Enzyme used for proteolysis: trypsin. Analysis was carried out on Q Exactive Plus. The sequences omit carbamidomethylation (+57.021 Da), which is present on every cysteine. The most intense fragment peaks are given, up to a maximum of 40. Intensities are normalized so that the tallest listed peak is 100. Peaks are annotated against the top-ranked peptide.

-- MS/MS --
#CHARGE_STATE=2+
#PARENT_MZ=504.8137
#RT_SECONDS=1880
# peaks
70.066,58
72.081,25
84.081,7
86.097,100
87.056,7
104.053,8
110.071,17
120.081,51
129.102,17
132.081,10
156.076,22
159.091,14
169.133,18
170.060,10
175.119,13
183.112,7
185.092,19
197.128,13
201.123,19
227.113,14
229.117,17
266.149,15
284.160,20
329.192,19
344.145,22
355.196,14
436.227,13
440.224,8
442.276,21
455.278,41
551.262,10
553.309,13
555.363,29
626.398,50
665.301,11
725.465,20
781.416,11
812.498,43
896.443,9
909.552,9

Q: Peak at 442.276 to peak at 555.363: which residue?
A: Peak-to-peak difference 113.087; matches leucine or isoleucine (L/I), residue mass 113.084.

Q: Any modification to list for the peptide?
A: None.

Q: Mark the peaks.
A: imm L/I at 86.097, imm P at 70.066, y6 at 626.398, y8 at 812.498, y9(2+) at 455.278, y5 at 555.363, imm V at 72.081, y4 at 442.276, b3 at 284.160, y7 at 725.465, y3 at 329.192, int PS at 185.092, a2 at 169.133, b3-18 at 266.149, int PSVA at 355.196, b2 at 197.128, y1 at 175.119, y9 at 909.552

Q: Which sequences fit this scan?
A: VPSVAILPGR
How sure: 0.99
Not ruled out: none in contention
Likely interfering peptide: IDDILNVAH (2+), giving y1 at 156.076, y2 at 227.113, b2 at 229.117, b3 at 344.145, y4 at 440.224, y5 at 553.309, y7 at 781.416, y8 at 896.443